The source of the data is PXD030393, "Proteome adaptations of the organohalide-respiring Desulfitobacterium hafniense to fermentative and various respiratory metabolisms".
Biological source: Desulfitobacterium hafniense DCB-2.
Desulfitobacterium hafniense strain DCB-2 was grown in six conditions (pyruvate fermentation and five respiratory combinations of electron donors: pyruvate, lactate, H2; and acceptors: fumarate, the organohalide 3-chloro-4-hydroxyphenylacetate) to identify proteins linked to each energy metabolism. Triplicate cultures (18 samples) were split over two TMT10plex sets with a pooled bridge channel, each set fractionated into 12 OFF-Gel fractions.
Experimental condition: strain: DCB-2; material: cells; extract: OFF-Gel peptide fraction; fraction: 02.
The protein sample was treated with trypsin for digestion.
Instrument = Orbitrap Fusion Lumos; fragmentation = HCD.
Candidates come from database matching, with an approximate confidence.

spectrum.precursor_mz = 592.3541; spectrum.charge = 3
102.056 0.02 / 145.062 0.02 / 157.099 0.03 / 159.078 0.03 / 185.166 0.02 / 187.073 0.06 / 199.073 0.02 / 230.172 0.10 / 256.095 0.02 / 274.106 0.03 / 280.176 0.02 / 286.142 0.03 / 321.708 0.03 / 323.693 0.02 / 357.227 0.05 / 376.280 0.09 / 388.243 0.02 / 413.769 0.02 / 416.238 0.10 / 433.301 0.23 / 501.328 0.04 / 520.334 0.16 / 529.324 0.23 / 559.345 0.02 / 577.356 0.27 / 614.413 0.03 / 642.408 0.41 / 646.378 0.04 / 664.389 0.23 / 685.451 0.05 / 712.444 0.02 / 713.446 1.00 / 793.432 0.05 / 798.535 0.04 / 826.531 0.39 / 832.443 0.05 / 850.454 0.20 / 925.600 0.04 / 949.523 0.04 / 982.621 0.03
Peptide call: (tmt)-GEILAIVGESGSGK(tmt) [99%]
Formula: C72[13C]8H137N17[15N]2O25
Theoretical neutral mass: 1774.0242 Da
Intensity explained: 96%
Bond coverage: 12 of 13
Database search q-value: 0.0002
Source protein: Oligopeptide/dipeptide ABC transporter, ATPase subunit (Dhaf_0456, B8G200)
Residues: 32-45
Organism: Desulfitobacterium hafniense
Precursor neutral mass: 1774.040 Da
Order taken from the database: G1-E2
Labelled peaks: [(376.280, "y1"), (433.301, "y2"), (520.334, "y3"), (577.356, "y4"), (664.389, "y5"), (793.432, "y6"), (850.454, "y7"), (949.523, "y8"), (416.238, "b2"), (529.324, "b3"), (642.408, "b4"), (713.446, "b5"), (826.531, "b6"), (925.600, "b7"), (982.621, "b8"), (559.345, "y4-H2O"), (280.176, "y4-H2O 2+"), (646.378, "y5-H2O"), (323.693, "y5-H2O 2+"), (832.443, "y7-H2O"), (388.243, "a2"), (501.328, "a3"), (614.413, "a4"), (685.451, "a5"), (798.535, "a6"), (145.062, "int SG"), (157.099, "int VG"), (159.078, "int GE-CO"), (187.073, "int GE"), (256.095, "int GES-H2O"), (274.106, "int GES"), (286.142, "int VGE"), (102.056, "immonium E"), (230.172, "cleaved tag")]